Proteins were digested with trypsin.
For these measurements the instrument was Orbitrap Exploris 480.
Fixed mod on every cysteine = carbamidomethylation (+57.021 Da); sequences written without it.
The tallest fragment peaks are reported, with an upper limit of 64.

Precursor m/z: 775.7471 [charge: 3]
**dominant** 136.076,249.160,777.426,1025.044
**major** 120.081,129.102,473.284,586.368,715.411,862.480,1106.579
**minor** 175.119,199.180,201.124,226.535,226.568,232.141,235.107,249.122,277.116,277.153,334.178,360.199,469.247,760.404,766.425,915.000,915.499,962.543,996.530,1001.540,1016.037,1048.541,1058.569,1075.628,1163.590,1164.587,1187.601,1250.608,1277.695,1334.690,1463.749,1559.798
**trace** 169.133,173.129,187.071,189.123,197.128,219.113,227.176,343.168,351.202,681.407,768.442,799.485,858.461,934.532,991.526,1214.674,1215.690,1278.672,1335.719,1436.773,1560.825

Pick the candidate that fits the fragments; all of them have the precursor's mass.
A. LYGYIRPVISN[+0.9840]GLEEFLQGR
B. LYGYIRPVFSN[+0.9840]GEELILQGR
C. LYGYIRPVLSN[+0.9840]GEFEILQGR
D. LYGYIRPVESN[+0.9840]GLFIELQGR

Select C (LYGYIRPVLSN[+0.9840]GEFEILQGR). The b and y ions that match come to 21 for A, 15 for B, 25 for C and 17 for D.

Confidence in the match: very high, 99%
Peak labels:
Y immonium	136.08
y18(2+)	1025.04
a2	249.16
F immonium	120.08
y7	862.48
y5	586.37
y4	473.28
y6	715.41
y19(2+)	1106.58
b13	1463.75
y9	1048.54
y3	360.20
b2	277.15
y1	175.12
y16(2+) iso1	915.50
y2	232.14
int. EF	277.12
b3	334.18
y18-H2O(2+)	1016.04
y16(2+)	915.00
b9	1075.63
y10 iso1	1164.59
int. LS	201.12
y17(2+)	996.53
y11	1250.61
b11	1277.70
b8	962.54
b12	1334.69
int. IL-CO	199.18
y10	1163.59
y14	1559.80
int. EF-CO	249.12
b6	766.43
y8	991.53
int. PV	197.13
y15(2+)	858.46
int. GE	187.07
int. LS-CO	173.13
int. IL	227.18
y3-NH3	343.17
int. PV-CO	169.13